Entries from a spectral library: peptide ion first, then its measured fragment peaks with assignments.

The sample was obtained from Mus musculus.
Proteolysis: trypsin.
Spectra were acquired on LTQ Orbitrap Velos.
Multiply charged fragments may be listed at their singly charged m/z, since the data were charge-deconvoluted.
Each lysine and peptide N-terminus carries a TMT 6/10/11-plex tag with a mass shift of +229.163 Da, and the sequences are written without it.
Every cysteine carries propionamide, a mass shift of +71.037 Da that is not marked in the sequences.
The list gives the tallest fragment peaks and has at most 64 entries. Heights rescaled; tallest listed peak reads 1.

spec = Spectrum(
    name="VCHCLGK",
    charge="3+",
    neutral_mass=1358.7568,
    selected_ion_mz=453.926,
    mass_to_charge=[102.336,104.016,110.071,117.392,120.260,134.534,147.058,152.928,174.530,188.133,219.302,230.169,238.144,253.348,260.142,268.162,329.237,340.727,348.485,359.875,360.716,376.272,398.265,411.728,412.223,418.915,429.246,432.292,433.295,442.392,450.243,475.289,494.901,498.507,503.284,535.310,545.374,546.379,572.348,600.388,601.348,612.346,640.341,703.418,709.362,720.425,786.391,814.386,862.197,927.472,1065.142,1070.356,1154.699,1169.350,1202.628,1359.758],
    h=[0.01,0.09,0.17,0.02,0.01,0.02,0.35,0.02,0.01,0.02,0.02,0.05,0.02,0.02,0.10,0.03,0.08,0.01,0.01,0.02,0.06,0.07,0.02,0.09,0.03,0.02,0.03,0.02,1.00,0.01,0.04,0.03,0.01,0.01,0.25,0.02,0.02,0.67,0.01,0.07,0.02,0.48,0.54,0.02,0.18,0.31,0.44,0.17,0.02,0.02,0.02,0.01,0.02,0.02,0.10,0.32],
    ann=["","","imm. H","","","","","","","","","whole tag","","","","","b1","","","","y4^2","y1","","","","","y5^2","","y2","","","a2","","","b2","","","y3","","","","a3","b3","","","y4","a4","b4","","b5","","","","","","precursor"]
)
P(correct): 99%

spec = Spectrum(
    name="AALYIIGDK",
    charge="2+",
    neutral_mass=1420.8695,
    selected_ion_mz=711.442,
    mass_to_charge=[120.083,124.831,136.076,157.133,173.150,175.120,175.157,176.160,185.127,186.155,188.160,190.912,218.150,230.171,241.636,249.160,273.213,277.155,300.208,301.208,324.781,330.271,344.250,348.192,358.234,372.245,375.277,376.277,419.223,457.335,464.276,465.279,484.335,485.330,491.306,548.326,587.343,620.399,648.393,660.408,661.410,733.481,734.507,761.478,774.493,793.511,801.482,874.560,931.586,937.554,992.486,996.279,1046.608,1050.637,1064.630,1121.681,1122.652,1192.730,1264.760,1267.753,1364.328,1421.883],
    h=[0.02,0.02,0.10,0.02,0.05,0.03,0.03,0.06,0.02,0.02,0.08,0.02,0.02,1.00,0.01,0.04,0.24,0.07,0.01,0.45,0.02,0.04,0.15,0.07,0.02,0.66,0.02,0.53,0.02,0.14,0.02,0.02,0.02,0.71,0.08,0.44,0.02,0.13,0.80,0.03,0.40,0.07,0.02,0.47,0.22,0.02,0.02,0.18,0.03,0.22,0.02,0.02,0.12,0.10,0.03,0.07,0.02,0.05,0.41,0.12,0.02,0.42],
    ann=["","","imm. Y","","","","","","","","","","","whole tag","","int(LY-CO)","a1","int(LY)","","b1","","","a2","int(ALY)","","b2","","y1","","a3","","","","b3","y2","y3","","a4","b4","","y4","a5","","b5","y5","","","b6","b7","y6","","","b8","y7","","y8","","","","","","precursor"]
)
P(correct): 99%